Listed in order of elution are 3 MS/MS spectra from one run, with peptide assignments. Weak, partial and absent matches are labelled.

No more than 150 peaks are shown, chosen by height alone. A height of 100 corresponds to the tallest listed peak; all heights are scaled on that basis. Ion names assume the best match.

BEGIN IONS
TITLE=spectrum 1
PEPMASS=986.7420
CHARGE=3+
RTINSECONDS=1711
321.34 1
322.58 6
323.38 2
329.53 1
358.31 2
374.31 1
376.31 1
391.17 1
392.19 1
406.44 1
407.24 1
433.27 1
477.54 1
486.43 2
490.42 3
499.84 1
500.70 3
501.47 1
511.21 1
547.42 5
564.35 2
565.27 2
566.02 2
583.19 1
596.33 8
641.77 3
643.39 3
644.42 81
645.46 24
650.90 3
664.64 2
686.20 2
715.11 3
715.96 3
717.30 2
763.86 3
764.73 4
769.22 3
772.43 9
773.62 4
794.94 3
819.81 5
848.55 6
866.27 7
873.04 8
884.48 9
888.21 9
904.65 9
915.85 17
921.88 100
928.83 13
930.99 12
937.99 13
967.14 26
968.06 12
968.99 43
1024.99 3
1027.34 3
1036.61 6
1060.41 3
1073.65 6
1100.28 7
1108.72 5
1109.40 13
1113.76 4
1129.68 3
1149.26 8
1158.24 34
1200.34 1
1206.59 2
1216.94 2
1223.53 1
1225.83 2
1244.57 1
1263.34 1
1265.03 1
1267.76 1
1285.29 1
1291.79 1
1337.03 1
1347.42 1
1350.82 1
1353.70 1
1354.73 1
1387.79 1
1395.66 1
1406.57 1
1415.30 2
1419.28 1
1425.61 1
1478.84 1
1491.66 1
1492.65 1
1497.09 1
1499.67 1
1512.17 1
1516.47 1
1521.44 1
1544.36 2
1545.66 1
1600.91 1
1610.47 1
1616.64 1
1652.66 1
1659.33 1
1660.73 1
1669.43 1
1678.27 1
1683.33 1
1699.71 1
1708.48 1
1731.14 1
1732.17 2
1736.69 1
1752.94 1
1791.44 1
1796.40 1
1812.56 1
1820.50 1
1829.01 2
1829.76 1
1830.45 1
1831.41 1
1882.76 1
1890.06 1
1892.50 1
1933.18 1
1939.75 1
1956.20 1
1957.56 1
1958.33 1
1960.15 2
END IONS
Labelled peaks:
- y3, 490.42
- y9++, 500.70
- y4, 547.42
- y10++, 565.27
- y5, 644.42
- y5 13C, 645.46
- y7 or y14++, 772.43
- b16-H3PO4++, 866.27
- b17-H3PO4++, 930.99
- b18-H2O++, 1027.34
- b18++, 1036.61
- b20-H3PO4++, 1073.65
- b21-H3PO4++, 1109.40
- y10, 1129.68
- b21++, 1158.24
Candidate: (+229.16)-C(+57.02)SSS(+79.97)SGGGS(+79.97)SGDEDGLELDGAPGGGK(+229.16)
Est. probability: 0.15
Runners-up: (+229.16)-C(+57.02)SSSS(+79.97)GGGSS(+79.97)GDEDGLELDGAPGGGK(+229.16) [0.15]; (+229.16)-C(+57.02)SSSS(+79.97)GGGS(+79.97)SGDEDGLELDGAPGGGK(+229.16) [0.15]; (+229.16)-C(+57.02)SSS(+79.97)SGGGSS(+79.97)GDEDGLELDGAPGGGK(+229.16) [0.15]; something else [0.40]
Positional isomers that this scan does not fully resolve.
Observed mass: 2957.204 Da

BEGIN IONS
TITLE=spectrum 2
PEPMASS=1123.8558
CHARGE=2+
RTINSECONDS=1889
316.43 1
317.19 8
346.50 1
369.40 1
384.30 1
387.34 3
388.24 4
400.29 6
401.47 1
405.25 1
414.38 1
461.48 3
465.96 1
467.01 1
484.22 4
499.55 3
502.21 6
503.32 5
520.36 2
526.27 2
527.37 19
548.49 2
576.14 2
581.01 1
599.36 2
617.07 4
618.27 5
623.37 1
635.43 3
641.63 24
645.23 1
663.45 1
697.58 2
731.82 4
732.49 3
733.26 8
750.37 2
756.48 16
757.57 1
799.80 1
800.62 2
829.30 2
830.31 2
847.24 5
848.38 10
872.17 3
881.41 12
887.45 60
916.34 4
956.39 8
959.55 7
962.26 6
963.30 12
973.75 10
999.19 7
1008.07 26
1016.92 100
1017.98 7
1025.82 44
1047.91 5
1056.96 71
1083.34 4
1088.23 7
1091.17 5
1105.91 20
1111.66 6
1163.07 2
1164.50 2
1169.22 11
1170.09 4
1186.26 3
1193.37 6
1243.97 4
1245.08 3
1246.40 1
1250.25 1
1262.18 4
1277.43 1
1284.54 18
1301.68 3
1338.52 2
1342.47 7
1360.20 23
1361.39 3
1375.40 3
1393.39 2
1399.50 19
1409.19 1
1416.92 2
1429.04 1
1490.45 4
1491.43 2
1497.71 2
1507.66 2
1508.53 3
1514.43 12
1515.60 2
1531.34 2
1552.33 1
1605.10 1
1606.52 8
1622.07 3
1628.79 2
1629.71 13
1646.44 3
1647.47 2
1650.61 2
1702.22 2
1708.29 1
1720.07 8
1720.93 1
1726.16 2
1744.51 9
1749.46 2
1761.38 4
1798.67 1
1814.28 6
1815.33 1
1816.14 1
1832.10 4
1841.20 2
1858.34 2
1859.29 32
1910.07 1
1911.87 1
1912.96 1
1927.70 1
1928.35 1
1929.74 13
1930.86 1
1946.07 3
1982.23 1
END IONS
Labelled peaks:
- b1, 317.19
- y3, 388.24
- a3, 499.55
- y5-H3PO4, 520.36
- b3, 527.37
- y5, 618.27
- b4, 641.63
- y6, 733.26
- y7-H3PO4, 750.37
- b5, 756.48
- b5 13C, 757.57
- y7-H2O, 830.31
- y7, 848.38
- b6, 887.45
- b7-H3PO4, 956.39
- y8, 963.30
- b8, 1169.22
- b8 13C, 1170.09
- y10, 1193.37
- y11-H3PO4, 1262.18
- b9, 1284.54
- b10-H3PO4, 1301.68
- y11, 1360.20
- y11 13C, 1361.39
- y12-H3PO4, 1393.39
- b10, 1399.50
- y13-H3PO4, 1508.53
- b11, 1514.43
- b11 13C, 1515.60
- y13, 1606.52
- b12, 1629.71
- b13, 1744.51
- b15-NH3, 1929.74
- b15-NH3 13C, 1930.86
Candidate: (+229.16)-SPLNDMS(+79.97)DDDDDDDSS(+79.97)D
Est. probability: 0.90
Runners-up: (+229.16)-SPLNDMS(+79.97)DDDDDDDS(+79.97)SD [0.10]
Positional isomers that this scan does not fully resolve.
Mass error: +0.0 ppm
Share of listed intensity explained: 38%
Observed mass: 2245.697 Da

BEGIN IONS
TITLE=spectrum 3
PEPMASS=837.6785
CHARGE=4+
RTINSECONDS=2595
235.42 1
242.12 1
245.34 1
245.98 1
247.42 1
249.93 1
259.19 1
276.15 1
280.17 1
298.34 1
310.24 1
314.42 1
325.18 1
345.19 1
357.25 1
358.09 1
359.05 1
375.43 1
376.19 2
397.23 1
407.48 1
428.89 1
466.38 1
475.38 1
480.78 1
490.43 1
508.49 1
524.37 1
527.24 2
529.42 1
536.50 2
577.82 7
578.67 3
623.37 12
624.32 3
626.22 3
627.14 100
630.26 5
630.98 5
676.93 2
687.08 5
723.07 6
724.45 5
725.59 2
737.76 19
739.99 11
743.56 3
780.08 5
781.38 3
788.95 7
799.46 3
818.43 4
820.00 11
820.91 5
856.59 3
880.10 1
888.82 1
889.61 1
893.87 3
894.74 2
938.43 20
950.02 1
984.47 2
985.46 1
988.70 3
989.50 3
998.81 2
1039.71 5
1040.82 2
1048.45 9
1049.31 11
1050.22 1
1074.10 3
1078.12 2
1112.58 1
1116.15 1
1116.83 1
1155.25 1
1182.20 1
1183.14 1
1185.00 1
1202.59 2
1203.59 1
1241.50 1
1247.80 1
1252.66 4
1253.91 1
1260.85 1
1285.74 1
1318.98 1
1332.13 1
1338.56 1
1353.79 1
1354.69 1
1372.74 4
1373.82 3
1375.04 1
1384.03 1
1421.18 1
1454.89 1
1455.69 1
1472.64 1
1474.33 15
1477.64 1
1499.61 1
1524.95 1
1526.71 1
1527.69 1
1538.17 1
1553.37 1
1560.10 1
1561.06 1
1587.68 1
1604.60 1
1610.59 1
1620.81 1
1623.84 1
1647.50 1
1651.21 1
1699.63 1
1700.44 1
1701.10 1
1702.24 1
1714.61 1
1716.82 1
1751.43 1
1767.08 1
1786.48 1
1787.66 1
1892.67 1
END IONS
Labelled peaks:
- y9-H3PO4++, 577.82
- y9++, 627.14
- b12++, 737.76
- b5, 743.56
- y12++, 781.38
- b6, 856.59
- b15++, 893.87
- y15++, 938.43
- b7, 984.47
- b7 13C, 985.46
- y16++, 988.70
- b18-H2O++, 1039.71
- b18++, 1048.45
- y9, 1252.66
- b11, 1372.74
- b11 13C, 1373.82
Candidate: (+229.16)-EAEALLQSMGLTPESPIVPPPM(+15.99)S(+79.97)PSSK(+229.16)
Est. probability: 0.85
Runners-up: (+229.16)-EAEALLQSMGLTPESPIVPPPM(+15.99)SPSS(+79.97)K(+229.16) [0.05]; (+229.16)-EAEALLQSMGLTPESPIVPPPM(+15.99)SPS(+79.97)SK(+229.16) [0.05]
Positional isomers that this scan does not fully resolve.
Mass error: +0.0 ppm
Share of listed intensity explained: 51%
Observed mass: 3346.685 Da

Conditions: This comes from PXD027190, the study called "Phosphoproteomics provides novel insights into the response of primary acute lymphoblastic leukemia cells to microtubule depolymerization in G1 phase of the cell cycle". The sample was taken from Homo sapiens. Experimental condition: strain: ALL-5 primary acute lymphoblastic leukemia cells; material: cells (G1 phase, elutriated); health: acute lymphoblastic leukemia; medium: Iscove's Modified Dulbecco's Medium with supplements; extract: phosphopeptide enriched (TiO2 and Fe-NTA). Enzymatic digestion was performed using trypsin. What were the spectra measured on? Orbitrap Fusion Lumos. Fragments were measured at unit resolution, so match them within 0.5 m/z.